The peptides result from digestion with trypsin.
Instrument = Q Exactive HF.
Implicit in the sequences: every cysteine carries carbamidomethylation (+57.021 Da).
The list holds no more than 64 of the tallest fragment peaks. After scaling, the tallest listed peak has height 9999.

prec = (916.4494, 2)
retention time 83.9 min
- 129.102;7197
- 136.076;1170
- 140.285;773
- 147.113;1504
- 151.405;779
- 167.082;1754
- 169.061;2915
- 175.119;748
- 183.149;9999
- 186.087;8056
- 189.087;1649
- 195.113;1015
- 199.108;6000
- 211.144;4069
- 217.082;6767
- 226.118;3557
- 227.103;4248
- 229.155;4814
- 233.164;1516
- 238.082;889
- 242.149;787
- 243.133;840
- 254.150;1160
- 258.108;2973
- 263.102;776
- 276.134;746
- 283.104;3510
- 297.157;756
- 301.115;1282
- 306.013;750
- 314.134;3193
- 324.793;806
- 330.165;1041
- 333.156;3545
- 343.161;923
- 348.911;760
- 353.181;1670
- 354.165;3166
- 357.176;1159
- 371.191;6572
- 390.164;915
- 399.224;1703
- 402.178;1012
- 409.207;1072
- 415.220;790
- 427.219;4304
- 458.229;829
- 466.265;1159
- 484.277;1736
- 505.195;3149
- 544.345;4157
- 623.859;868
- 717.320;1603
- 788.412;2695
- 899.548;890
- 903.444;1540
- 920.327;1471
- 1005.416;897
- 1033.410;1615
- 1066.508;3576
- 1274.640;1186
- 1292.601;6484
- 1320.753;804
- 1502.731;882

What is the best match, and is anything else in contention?
TDIPIPEYDEDGNLLK - very strong

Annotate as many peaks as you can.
{"129.10": "y1-H2O", "217.08": "b2", "1292.60": "y11", "427.22": "b4", "544.35": "y5", "1066.51": "y9", "505.20": "internal-PEYD", "788.41": "y7", "399.22": "a4", "189.09": "a2", "903.44": "y8", "147.11": "y1", "136.08": "imm Y", "409.21": "b4-H2O", "330.17": "b3", "390.16": "internal-PEY", "1502.73": "y13"}

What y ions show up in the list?
y1, y5, y7, y8, y9, y11 and y13.

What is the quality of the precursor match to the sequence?
Theory gives m/z 916.4516; the error is then -2.4 ppm.

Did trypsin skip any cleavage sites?
No missed sites.

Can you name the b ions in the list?
b2, b3 and b4.